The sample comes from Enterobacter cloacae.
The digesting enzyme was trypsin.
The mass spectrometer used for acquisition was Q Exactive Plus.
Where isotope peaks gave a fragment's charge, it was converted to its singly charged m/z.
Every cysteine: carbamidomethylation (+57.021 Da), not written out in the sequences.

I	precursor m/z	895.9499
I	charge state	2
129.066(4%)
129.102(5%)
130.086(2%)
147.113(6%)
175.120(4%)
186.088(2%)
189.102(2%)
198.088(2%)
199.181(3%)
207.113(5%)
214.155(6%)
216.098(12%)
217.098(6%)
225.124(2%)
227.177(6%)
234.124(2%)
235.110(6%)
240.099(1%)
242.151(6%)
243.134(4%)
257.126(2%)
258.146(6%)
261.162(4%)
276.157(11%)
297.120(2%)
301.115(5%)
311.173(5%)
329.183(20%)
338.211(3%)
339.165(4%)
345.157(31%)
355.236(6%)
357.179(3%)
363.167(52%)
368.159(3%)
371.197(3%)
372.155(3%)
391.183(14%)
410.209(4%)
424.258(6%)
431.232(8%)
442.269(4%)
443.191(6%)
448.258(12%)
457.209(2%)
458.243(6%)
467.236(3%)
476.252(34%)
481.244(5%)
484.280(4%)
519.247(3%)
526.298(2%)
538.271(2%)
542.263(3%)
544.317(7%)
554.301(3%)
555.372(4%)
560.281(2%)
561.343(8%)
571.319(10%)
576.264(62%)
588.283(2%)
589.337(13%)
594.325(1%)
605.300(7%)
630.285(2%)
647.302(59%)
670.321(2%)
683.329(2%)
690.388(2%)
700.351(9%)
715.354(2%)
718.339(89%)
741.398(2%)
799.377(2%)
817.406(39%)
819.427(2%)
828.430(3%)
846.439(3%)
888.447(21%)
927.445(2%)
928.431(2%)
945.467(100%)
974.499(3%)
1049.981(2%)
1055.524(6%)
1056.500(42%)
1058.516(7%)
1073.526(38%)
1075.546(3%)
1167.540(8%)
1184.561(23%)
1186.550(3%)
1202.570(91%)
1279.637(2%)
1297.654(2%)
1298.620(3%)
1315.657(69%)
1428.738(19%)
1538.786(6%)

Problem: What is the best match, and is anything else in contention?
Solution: FSQLLEQGAVAAGQDEK
Confidence: 0.99

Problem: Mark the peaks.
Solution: 147.113 (y1 +K); 276.157 (y2 +E); 391.183 (y3 +D); 519.247 (y4 +Q); 576.264 (y5 +G); 647.302 (y6 +A); 718.339 (y7 +A); 817.406 (y8 +V); 888.447 (y9 +A); 945.467 (y10 +G); 1202.570 (y12 +EQ); 1315.657 (y13 +L); 1428.738 (y14 +L); 235.110 (b2 +FS); 363.167 (b3 +Q); 476.252 (b4 +L); 589.337 (b5 +L); 846.439 (b7 +EQ); 974.499 (b9 +GA); 129.102 (y1-H2O); 130.086 (y1-NH3); 258.146 (y2-H2O); 1184.561 (y12-H2O); 1297.654 (y13-H2O); 1298.620 (y13-NH3); 1538.786 (y15-H2O); 217.098 (b2-H2O); 345.157 (b3-H2O); 458.243 (b4-H2O); 828.430 (b7-H2O); 207.113 (a2); 448.258 (a4); 561.343 (a5); 129.066 (internal-GA); 186.088 (internal-QG); 198.088 (internal-SQ-H2O); 199.181 (internal-LL-CO); 214.155 (internal-QL-CO); 216.098 (internal-SQ); 225.124 (internal-LE-H2O); 227.177 (internal-LL); 242.151 (internal-QL); 243.134 (internal-LE); 257.126 (internal-QGA); 301.115 (internal-GQD); 311.173 (internal-SQL-H2O); 329.183 (internal-SQL); 355.236 (internal-QLL); 371.197 (internal-LEQ); 372.155 (internal-AGQD); 442.269 (internal-SQLL); 484.280 (internal-QLLE)

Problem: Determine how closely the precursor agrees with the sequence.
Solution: We calculate m/z 895.9496, so the error is +0.3 ppm.

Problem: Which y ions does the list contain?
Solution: y1, y2, y3, y4, y5, y6, y7, y8, y9, y10, y12, y13 and y14.

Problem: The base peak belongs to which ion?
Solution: Peak at m/z 945.467, assigned y10: the last 10 residues (GAVAAGQDEK), charge 1+.

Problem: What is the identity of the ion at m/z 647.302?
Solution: The peak at m/z 647.302 is y6: the last 6 residues (AGQDEK), charge 1+.